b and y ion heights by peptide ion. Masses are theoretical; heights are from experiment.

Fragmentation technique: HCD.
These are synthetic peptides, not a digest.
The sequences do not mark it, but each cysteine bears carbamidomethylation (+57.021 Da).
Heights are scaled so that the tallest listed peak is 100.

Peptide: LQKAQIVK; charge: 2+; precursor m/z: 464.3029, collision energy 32
[147.113:34.0] <y(1)>
[242.150:36.0] <b(2)>
[246.181:13.0] <y(2)>
[359.265:8.0] <y(3)>
[441.282:15.0] <b(4)>
[487.324:8.0] <y(4)>
[558.361:41.0] <y(5)>
[569.341:8.0] <b(5)>
[682.425:10.0] <b(6)>
[686.456:100.0] <y(6)>
[814.515:12.0] <y(7)>

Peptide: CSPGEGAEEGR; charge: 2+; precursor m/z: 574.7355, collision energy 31
[175.119:1.0] <y(1)>
[232.140:5.0] <y(2)>
[248.070:21.0] <b(2)>
[345.123:1.0] <b(3)>
[361.183:4.0] <y(3)>
[451.204:100.0] <y(9)++>
[490.226:4.0] <y(4)>
[494.720:4.0] <y(10)++>
[531.187:1.0] <b(5)>
[561.263:4.0] <y(5)>
[618.284:24.0] <y(6)>
[747.327:10.0] <y(7)>
[804.348:26.0] <y(8)>
[901.401:87.0] <y(9)>
[988.433:2.0] <y(10)>

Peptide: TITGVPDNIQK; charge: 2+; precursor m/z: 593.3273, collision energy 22
[147.113:2.0] <y(1)>
[215.139:36.0] <b(2)>
[275.171:2.0] <y(2)>
[316.187:9.0] <b(3)>
[357.693:3.0] <y(6)++>
[373.208:8.0] <b(4)>
[472.277:18.0] <b(5)>
[486.261:18.0] <y(9)++>
[502.298:2.0] <y(4)>
[714.378:100.0] <y(6)>
[813.446:4.0] <y(7)>
[870.468:16.0] <y(8)>
[971.516:67.0] <y(9)>

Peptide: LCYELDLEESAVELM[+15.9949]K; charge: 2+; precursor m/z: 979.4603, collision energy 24
[147.113:11.0] <y(1)>
[274.122:100.0] <b(2)>
[294.148:32.0] <y(2)>
[407.232:40.0] <y(3)>
[437.185:32.0] <b(3)>
[536.275:87.0] <y(4)>
[566.228:78.0] <b(4)>
[635.343:32.0] <y(5)>
[679.312:30.0] <b(5)>
[696.850:2.0] <y(12)++>
[706.380:28.0] <y(6)>
[793.412:50.0] <y(7)>
[842.903:17.0] <y(14)++>
[907.423:29.0] <b(7)>
[922.455:68.0] <y(8)>
[922.918:9.0] <y(15)++>
[1036.466:22.0] <b(8)>
[1051.498:82.0] <y(9)>
[1164.582:46.0] <y(10)>
[1252.540:7.0] <b(10)>
[1279.609:84.0] <y(11)>
[1323.577:5.0] <b(11)>
[1392.693:39.0] <y(12)>
[1422.646:9.0] <b(12)>
[1521.735:16.0] <y(13)>
[1551.688:4.0] <b(13)>
[1684.799:17.0] <y(14)>

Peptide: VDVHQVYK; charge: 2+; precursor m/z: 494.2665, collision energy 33
[147.113:81.0] <y(1)>
[215.103:54.0] <b(2)>
[226.119:1.0] <b(4)++>
[290.148:4.0] <b(5)++>
[310.176:52.0] <y(2)>
[314.171:3.0] <b(3)>
[337.685:78.0] <y(5)++>
[387.219:60.0] <y(6)++>
[409.245:19.0] <y(3)>
[444.732:56.0] <y(7)++>
[451.230:25.0] <b(4)>
[537.303:48.0] <y(4)>
[579.289:100.0] <b(5)>
[674.362:84.0] <y(5)>
[678.357:43.0] <b(6)>
[773.430:33.0] <y(6)>
[841.420:8.0] <b(7)>
[888.457:51.0] <y(7)>

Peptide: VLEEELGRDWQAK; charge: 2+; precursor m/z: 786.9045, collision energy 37
[147.113:56.0] <y(1)>
[213.160:100.0] <b(2)>
[218.150:61.0] <y(2)>
[342.202:22.0] <b(3)>
[346.208:10.0] <y(3)>
[471.245:7.0] <b(4)>
[532.288:19.0] <y(4)>
[600.288:9.0] <b(5)>
[616.307:10.0] <y(10)++>
[647.315:14.0] <y(5)>
[680.828:16.0] <y(11)++>
[737.370:22.0] <y(12)++>
[860.437:49.0] <y(7)>
[926.494:12.0] <b(8)>
[973.521:50.0] <y(8)>
[1041.521:55.0] <b(9)>
[1102.564:37.0] <y(9)>
[1227.600:15.0] <b(10)>
[1231.607:51.0] <y(10)>
[1355.659:15.0] <b(11)>
[1360.649:72.0] <y(11)>
[1473.733:16.0] <y(12)>

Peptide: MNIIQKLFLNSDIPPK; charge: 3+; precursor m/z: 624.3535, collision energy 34
[147.113:8.0] <y(1)>
[244.166:23.0] <y(2)>
[246.091:50.0] <b(2)>
[341.218:100.0] <y(3)>
[359.175:13.0] <b(3)>
[454.302:15.0] <y(4)>
[472.259:2.0] <b(4)>
[569.329:1.0] <y(5)>
[600.317:1.0] <b(5)>
[636.372:4.0] <y(11)++>
[656.361:6.0] <y(6)>
[700.401:4.0] <y(12)++>
[728.412:1.0] <b(6)>
[756.943:3.0] <y(13)++>
[770.404:12.0] <y(7)>
[813.485:3.0] <y(14)++>
[841.496:4.0] <b(7)>
[870.506:1.0] <y(15)++>
[883.488:9.0] <y(8)>
[988.565:2.0] <b(8)>
[1030.557:13.0] <y(9)>
[1101.649:1.0] <b(9)>
[1143.641:10.0] <y(10)>
[1271.736:4.0] <y(11)>
[1399.794:1.0] <y(12)>
[1417.751:1.0] <b(12)>

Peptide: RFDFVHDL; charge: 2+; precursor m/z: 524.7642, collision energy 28
[132.102:4.0] <y(1)>
[247.129:9.0] <y(2)>
[384.188:28.0] <y(3)>
[401.703:52.0] <b(6)++>
[419.204:12.0] <b(3)>
[459.217:100.0] <b(7)++>
[483.256:2.0] <y(4)>
[566.272:16.0] <b(4)>
[630.325:3.0] <y(5)>
[665.341:97.0] <b(5)>
[802.399:15.0] <b(6)>
[892.420:1.0] <y(7)>

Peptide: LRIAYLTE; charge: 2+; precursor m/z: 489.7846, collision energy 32
[148.060:90.0] <y(1)>
[249.108:79.0] <y(2)>
[270.192:8.0] <b(2)>
[416.258:8.0] <b(7)++>
[454.314:24.0] <b(4)>
[617.377:100.0] <b(5)>
[730.461:100.0] <b(6)>
[831.509:24.0] <b(7)>

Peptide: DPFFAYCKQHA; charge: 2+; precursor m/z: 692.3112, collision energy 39
[213.087:100.0] <b(2)>
[227.114:80.0] <y(2)>
[355.172:15.0] <y(3)>
[360.155:80.0] <b(3)>
[403.684:2.0] <y(6)++>
[439.203:3.0] <y(7)++>
[483.267:22.0] <y(4)>
[507.224:11.0] <b(4)>
[512.737:5.0] <y(8)++>
[578.261:10.0] <b(5)>
[579.258:3.0] <b(9)++>
[634.798:4.0] <y(10)++>
[643.298:24.0] <y(5)>
[806.361:25.0] <y(6)>
[877.398:31.0] <y(7)>
[1024.467:19.0] <y(8)>
[1171.535:7.0] <y(9)>

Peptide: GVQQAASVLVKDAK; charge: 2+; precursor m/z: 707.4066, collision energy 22
[147.113:24.0] <y(1)>
[218.150:64.0] <y(2)>
[285.156:40.0] <b(3)>
[333.177:25.0] <y(3)>
[413.214:14.0] <b(4)>
[461.272:41.0] <y(4)>
[484.251:53.0] <b(5)>
[555.289:20.0] <b(6)>
[560.340:13.0] <y(5)>
[565.332:20.0] <y(11)++>
[629.362:99.0] <y(12)++>
[673.424:29.0] <y(6)>
[772.493:15.0] <y(7)>
[854.473:18.0] <b(9)>
[859.525:46.0] <y(8)>
[930.562:100.0] <y(9)>
[1001.599:63.0] <y(10)>
[1129.658:56.0] <y(11)>
[1196.663:57.0] <b(12)>
[1267.700:23.0] <b(13)>

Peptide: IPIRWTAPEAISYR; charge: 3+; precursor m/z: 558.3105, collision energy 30
[175.119:7.0] <y(1)>
[211.144:6.0] <b(2)>
[338.182:5.0] <y(2)>
[384.232:3.0] <b(6)++>
[418.219:85.0] <y(7)++>
[419.750:7.0] <b(7)++>
[425.214:32.0] <y(3)>
[480.329:2.0] <b(4)>
[532.798:3.0] <b(9)++>
[538.298:26.0] <y(4)>
[609.336:61.0] <y(5)>
[675.352:5.0] <y(11)++>
[731.894:24.0] <y(12)++>
[738.378:39.0] <y(6)>
[767.456:10.0] <b(6)>
[780.420:100.0] <y(13)++>
[835.431:58.0] <y(7)>
[838.493:55.0] <b(7)>
[906.468:5.0] <y(8)>
[1064.589:5.0] <b(9)>
[1135.626:5.0] <b(10)>